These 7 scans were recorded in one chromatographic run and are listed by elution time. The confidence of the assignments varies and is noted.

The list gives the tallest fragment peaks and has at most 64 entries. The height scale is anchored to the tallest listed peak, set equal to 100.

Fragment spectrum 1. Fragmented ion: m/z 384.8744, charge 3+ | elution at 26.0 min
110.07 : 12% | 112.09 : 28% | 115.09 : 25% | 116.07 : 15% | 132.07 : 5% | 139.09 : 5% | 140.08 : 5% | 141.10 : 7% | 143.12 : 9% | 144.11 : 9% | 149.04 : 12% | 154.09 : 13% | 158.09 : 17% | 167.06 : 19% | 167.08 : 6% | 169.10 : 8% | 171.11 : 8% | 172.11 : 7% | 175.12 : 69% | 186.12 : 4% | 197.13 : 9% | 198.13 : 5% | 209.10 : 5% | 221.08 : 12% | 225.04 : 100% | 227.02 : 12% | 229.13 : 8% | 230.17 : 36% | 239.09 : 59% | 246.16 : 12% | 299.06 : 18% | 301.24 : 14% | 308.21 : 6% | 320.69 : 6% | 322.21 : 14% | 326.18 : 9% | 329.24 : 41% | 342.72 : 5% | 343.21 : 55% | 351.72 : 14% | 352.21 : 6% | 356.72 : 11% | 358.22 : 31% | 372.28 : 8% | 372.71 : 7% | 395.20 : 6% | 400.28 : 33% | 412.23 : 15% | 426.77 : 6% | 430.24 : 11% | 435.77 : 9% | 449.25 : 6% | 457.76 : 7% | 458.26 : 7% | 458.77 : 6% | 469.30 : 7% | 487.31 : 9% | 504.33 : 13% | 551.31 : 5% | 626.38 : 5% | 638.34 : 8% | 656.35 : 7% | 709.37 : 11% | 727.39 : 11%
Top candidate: [TMT6plex]-VASRS[Phospho]PAR
ID confidence: 0.98
Modified residues: a TMT 6/10/11-plex tag on the N-terminus and phosphorylation on S5 | Monoisotopic mass: 1151.6015 Da | Measured neutral mass: 1151.601 Da
Labelled peaks:
m/z 175.12: y1
m/z 246.16: y2
m/z 343.21: y3
m/z 172.11: y3(2+)
m/z 329.24: b1
m/z 400.28: b2
m/z 487.31: b3
m/z 322.21: b4(2+)
m/z 158.09: y1-NH3
m/z 229.13: y2-NH3
m/z 326.18: y3-NH3
m/z 412.23: y4-H3PO4
m/z 469.30: b3-H2O
m/z 626.38: b4-NH3
m/z 356.72: b5-H3PO4(2+)
m/z 301.24: a1
m/z 372.28: a2
m/z 352.21: parent-H3PO4(3+)
m/z 112.09: imm. R-NH3
m/z 230.17: cleaved tag

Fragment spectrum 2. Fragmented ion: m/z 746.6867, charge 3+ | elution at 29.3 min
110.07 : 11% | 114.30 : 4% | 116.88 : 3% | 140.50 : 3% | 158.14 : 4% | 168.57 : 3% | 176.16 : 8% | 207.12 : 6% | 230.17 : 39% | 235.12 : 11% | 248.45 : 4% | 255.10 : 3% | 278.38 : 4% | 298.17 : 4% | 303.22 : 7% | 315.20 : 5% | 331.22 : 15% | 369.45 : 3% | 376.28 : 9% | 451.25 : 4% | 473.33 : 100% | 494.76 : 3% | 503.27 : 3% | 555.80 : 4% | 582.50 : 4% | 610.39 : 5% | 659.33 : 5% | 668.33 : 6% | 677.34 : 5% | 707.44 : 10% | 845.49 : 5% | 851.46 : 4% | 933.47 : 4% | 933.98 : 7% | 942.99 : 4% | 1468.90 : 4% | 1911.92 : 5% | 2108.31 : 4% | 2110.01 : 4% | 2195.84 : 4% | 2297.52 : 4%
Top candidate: [TMT6plex]-TPSRQSHSSS[Phospho]S[Phospho]PHPK[TMT6plex]
ID confidence: 0.20
Close rivals: [TMT6plex]-TPSRQS[Phospho]HSSSS[Phospho]PHPK[TMT6plex] - 0.15; [TMT6plex]-TPSRQSHSS[Phospho]SS[Phospho]PHPK[TMT6plex] - 0.15; [TMT6plex]-TPS[Phospho]RQSHSSSS[Phospho]PHPK[TMT6plex] - 0.10; anything else - 0.40
Measured neutral mass: 2237.038 Da
Labelled peaks for the leading candidate:
m/z 376.28: y1
m/z 473.33: y2
m/z 610.39: y3
m/z 707.44: y4
m/z 331.22: b1
m/z 555.80: b8(2+)
m/z 503.27: b7-H2O(2+)
m/z 303.22: a1
m/z 207.12: internal-PH-CO
m/z 235.12: internal-PH
m/z 110.07: imm. H
m/z 230.17: cleaved tag

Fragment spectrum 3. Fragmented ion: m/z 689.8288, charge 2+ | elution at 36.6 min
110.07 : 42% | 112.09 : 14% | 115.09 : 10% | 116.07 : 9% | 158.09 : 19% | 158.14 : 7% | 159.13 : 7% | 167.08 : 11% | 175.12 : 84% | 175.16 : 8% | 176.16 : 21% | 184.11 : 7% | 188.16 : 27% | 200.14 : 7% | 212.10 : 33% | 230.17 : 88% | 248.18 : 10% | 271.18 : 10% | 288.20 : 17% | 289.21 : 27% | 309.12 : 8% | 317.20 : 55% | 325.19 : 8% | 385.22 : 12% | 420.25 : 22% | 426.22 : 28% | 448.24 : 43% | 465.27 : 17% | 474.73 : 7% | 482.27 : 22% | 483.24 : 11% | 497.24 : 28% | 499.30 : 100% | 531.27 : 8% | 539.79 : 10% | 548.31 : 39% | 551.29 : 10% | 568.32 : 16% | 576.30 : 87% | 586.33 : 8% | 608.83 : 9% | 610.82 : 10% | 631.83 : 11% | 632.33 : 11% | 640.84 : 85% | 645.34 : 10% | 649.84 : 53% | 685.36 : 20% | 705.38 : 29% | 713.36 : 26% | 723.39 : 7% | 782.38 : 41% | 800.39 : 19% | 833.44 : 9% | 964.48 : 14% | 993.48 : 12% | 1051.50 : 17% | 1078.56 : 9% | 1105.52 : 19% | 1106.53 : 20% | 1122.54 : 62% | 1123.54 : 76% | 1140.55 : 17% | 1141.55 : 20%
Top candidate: [TMT6plex]-SMQHS[Phospho]PNLR
ID confidence: 0.99
Modified residues: a TMT 6/10/11-plex tag on the N-terminus and phosphorylation on S5 | Monoisotopic mass: 1377.6427 Da | Measured neutral mass: 1377.643 Da
Labelled peaks:
m/z 175.12: y1
m/z 288.20: y2
m/z 499.30: y4
m/z 317.20: b1
m/z 448.24: b2
m/z 576.30: b3
m/z 713.36: b4
m/z 158.09: y1-NH3
m/z 271.18: y2-NH3
m/z 385.22: y3-NH3
m/z 482.27: y4-NH3
m/z 568.32: y5-H3PO4
m/z 705.38: y6-H3PO4
m/z 833.44: y7-H3PO4
m/z 964.48: y8-H3PO4
m/z 782.38: b5-H3PO4
m/z 993.48: b7-H3PO4
m/z 497.24: b7-H3PO4(2+)
m/z 289.21: a1
m/z 420.25: a2
m/z 548.31: a3
m/z 685.36: a4
m/z 640.84: parent-H3PO4(2+)
m/z 184.11: internal-PN-CO
m/z 212.10: internal-PN
m/z 325.19: internal-PNL
m/z 110.07: imm. H
m/z 112.09: imm. R-NH3
m/z 230.17: cleaved tag

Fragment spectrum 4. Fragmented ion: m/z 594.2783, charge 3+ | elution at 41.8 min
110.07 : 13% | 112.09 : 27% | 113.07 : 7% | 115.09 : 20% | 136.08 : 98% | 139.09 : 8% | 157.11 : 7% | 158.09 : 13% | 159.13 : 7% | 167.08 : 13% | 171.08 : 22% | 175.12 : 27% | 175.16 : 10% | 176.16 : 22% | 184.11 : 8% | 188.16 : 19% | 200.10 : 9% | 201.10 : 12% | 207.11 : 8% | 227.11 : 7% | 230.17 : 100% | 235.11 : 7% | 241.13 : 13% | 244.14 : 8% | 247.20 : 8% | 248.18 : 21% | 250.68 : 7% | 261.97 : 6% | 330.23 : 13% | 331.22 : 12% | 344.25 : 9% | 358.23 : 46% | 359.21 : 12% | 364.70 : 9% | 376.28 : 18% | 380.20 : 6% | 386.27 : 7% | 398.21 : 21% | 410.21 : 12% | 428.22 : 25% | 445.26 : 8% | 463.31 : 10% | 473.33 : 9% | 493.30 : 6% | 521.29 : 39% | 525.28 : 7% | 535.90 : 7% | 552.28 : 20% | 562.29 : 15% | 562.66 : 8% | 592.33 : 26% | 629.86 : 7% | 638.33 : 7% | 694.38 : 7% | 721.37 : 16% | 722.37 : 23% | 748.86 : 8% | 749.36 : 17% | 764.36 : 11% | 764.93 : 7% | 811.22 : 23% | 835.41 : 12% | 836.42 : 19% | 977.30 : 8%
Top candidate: [TMT6plex]-QYAENYTRPSS[Phospho]R
ID confidence: 0.85
Close rivals: [TMT6plex]-QYAENYTRPS[Phospho]SR - 0.10
Modified residues: a TMT 6/10/11-plex tag on the N-terminus and phosphorylation on S11 | Monoisotopic mass: 1779.8144 Da | Measured neutral mass: 1779.813 Da
Labelled peaks for the leading candidate:
m/z 175.12: y1
m/z 358.23: b1
m/z 521.29: b2
m/z 592.33: b3
m/z 721.37: b4
m/z 835.41: b5
m/z 157.11: y1-H2O
m/z 158.09: y1-NH3
m/z 244.14: y2-H3PO4
m/z 428.22: y4-H3PO4
m/z 330.23: a1
m/z 493.30: a2
m/z 112.09: imm. R-NH3
m/z 136.08: imm. Y
m/z 230.17: cleaved tag

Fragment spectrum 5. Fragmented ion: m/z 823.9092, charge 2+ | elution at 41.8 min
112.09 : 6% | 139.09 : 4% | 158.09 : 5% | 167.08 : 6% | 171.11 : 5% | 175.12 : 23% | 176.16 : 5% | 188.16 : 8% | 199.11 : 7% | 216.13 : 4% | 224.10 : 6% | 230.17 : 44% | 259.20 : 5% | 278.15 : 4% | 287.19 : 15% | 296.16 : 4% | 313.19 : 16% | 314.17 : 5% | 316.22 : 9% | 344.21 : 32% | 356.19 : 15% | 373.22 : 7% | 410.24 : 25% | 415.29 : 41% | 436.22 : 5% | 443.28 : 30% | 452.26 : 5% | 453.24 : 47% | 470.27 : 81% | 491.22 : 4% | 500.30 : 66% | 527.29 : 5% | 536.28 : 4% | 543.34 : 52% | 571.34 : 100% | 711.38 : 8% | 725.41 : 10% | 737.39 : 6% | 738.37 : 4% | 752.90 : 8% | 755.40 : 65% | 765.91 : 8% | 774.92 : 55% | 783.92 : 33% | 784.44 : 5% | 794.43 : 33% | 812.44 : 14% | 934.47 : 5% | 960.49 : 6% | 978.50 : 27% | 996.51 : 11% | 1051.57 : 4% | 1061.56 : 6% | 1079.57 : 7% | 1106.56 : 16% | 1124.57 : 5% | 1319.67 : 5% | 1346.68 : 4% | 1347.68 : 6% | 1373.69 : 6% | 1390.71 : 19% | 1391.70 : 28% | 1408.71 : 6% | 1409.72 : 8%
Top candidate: [TMT6plex]-GGVGAPGS[Phospho]PSTPPTR
ID confidence: 0.90
Close rivals: [TMT6plex]-GGVGAPGSPST[Phospho]PPTR - 0.05
Modified residues: a TMT 6/10/11-plex tag on the N-terminus and phosphorylation on S8 | Monoisotopic mass: 1645.8028 Da | Measured neutral mass: 1645.804 Da
Labelled peaks for the leading candidate:
m/z 175.12: y1
m/z 373.22: y3
m/z 470.27: y4
m/z 755.40: y7
m/z 287.19: b1
m/z 344.21: b2
m/z 443.28: b3
m/z 500.30: b4
m/z 571.34: b5
m/z 725.41: b7
m/z 158.09: y1-NH3
m/z 356.19: y3-NH3
m/z 452.26: y4-H2O
m/z 453.24: y4-NH3
m/z 737.39: y7-H2O
m/z 738.37: y7-NH3
m/z 978.50: y10-H3PO4
m/z 1106.56: y12-H3PO4
m/z 794.43: b8-H3PO4
m/z 1079.57: b11-H3PO4
m/z 259.20: a1
m/z 316.22: a2
m/z 415.29: a3
m/z 543.34: a5
m/z 774.92: parent-H3PO4(2+)
m/z 171.11: internal-TP-CO
m/z 199.11: internal-TP
m/z 278.15: internal-TPP-H2O
m/z 296.16: internal-TPP
m/z 112.09: imm. R-NH3
m/z 230.17: cleaved tag

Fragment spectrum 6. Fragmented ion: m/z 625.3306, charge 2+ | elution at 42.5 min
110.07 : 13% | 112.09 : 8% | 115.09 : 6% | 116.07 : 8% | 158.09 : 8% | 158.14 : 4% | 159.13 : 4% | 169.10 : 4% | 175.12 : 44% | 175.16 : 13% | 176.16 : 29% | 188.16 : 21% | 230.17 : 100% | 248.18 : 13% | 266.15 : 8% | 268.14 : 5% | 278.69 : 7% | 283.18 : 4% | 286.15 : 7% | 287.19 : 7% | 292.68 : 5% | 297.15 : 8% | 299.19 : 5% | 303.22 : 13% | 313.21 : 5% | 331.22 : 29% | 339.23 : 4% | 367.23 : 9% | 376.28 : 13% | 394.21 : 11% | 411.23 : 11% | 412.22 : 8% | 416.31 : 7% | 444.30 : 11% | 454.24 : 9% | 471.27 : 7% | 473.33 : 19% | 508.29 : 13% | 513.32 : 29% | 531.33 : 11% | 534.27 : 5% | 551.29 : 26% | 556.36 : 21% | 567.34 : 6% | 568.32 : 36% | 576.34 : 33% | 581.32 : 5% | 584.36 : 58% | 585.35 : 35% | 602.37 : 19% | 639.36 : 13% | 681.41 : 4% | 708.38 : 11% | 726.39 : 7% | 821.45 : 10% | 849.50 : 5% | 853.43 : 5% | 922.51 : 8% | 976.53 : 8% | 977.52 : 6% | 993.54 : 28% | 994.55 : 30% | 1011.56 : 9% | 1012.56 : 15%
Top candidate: [TMT6plex]-TLS[Phospho]APPAQR
ID confidence: 0.99
Modified residues: a TMT 6/10/11-plex tag on the N-terminus and phosphorylation on S3 | Monoisotopic mass: 1248.6430 Da | Measured neutral mass: 1248.647 Da
Labelled peaks:
m/z 175.12: y1
m/z 471.27: y4
m/z 568.32: y5
m/z 639.36: y6
m/z 331.22: b1
m/z 444.30: b2
m/z 158.09: y1-NH3
m/z 286.15: y2-NH3
m/z 454.24: y4-NH3
m/z 551.29: y5-NH3
m/z 708.38: y7-H3PO4
m/z 821.45: y8-H3PO4
m/z 411.23: y8-H3PO4(2+)
m/z 513.32: b3-H3PO4
m/z 584.36: b4-H3PO4
m/z 681.41: b5-H3PO4
m/z 849.50: b7-H3PO4
m/z 303.22: a1
m/z 416.31: a2
m/z 576.34: parent-H3PO4(2+)
m/z 266.15: internal-APP
m/z 297.15: internal-PAQ
m/z 394.21: internal-PPAQ
m/z 112.09: imm. R-NH3
m/z 230.17: cleaved tag

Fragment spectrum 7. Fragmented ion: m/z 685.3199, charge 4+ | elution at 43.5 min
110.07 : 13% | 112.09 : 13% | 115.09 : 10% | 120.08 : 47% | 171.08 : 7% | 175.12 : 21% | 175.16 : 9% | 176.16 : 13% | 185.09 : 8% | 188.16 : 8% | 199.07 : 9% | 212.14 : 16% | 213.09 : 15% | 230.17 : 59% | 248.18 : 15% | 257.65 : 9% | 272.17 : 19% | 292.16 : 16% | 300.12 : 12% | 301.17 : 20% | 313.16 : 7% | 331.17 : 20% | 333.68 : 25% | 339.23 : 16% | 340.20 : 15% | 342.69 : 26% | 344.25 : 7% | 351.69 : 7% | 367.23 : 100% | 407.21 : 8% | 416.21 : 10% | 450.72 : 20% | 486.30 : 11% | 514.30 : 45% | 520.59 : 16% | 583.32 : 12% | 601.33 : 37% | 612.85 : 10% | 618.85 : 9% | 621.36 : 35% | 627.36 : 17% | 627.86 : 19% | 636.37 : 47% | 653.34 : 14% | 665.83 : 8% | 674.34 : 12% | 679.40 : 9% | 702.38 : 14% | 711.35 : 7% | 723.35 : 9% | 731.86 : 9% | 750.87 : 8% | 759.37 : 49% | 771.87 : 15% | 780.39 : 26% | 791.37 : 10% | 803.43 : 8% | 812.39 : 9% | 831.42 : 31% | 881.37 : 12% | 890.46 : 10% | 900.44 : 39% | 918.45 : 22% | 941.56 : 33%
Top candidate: [TMT6plex]-HFSTESVPDEEGRQS[Phospho]PAM[Oxidation]RPR
ID confidence: 0.80
Close rivals: [TMT6plex]-HFSTES[Phospho]VPDEEGRQSPAM[Oxidation]RPR - 0.10
Measured neutral mass: 2737.250 Da
Labelled peaks for the leading candidate:
m/z 175.12: y1
m/z 272.17: y2
m/z 367.23: b1
m/z 514.30: b2
m/z 257.65: b2(2+)
m/z 601.33: b3
m/z 301.17: b3(2+)
m/z 702.38: b4
m/z 351.69: b4(2+)
m/z 831.42: b5
m/z 416.21: b5(2+)
m/z 918.45: b6
m/z 679.40: y6-CH4SO
m/z 812.39: y14-H3PO4(2+)
m/z 583.32: b3-H2O
m/z 292.16: b3-H2O(2+)
m/z 342.69: b4-H2O(2+)
m/z 407.21: b5-H2O(2+)
m/z 900.44: b6-H2O
m/z 450.72: b6-H2O(2+)
m/z 339.23: a1
m/z 486.30: a2
m/z 803.43: a5
m/z 890.46: a6
m/z 185.09: internal-PD-CO
m/z 213.09: internal-PD
m/z 110.07: imm. H
m/z 112.09: imm. R-NH3
m/z 120.08: imm. F
m/z 230.17: cleaved tag

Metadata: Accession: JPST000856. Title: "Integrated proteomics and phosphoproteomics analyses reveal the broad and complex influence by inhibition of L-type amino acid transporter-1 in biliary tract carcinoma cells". The sample was prepared from Homo sapiens. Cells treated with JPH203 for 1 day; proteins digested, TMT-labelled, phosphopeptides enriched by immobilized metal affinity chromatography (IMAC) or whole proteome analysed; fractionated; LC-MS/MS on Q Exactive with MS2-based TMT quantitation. Sample conditions: strain: KKU-100; material: biliary tract cancer cells; extract: IMAC phosphopeptide enrichment. enzyme=trypsin. Recorded on Q Exactive.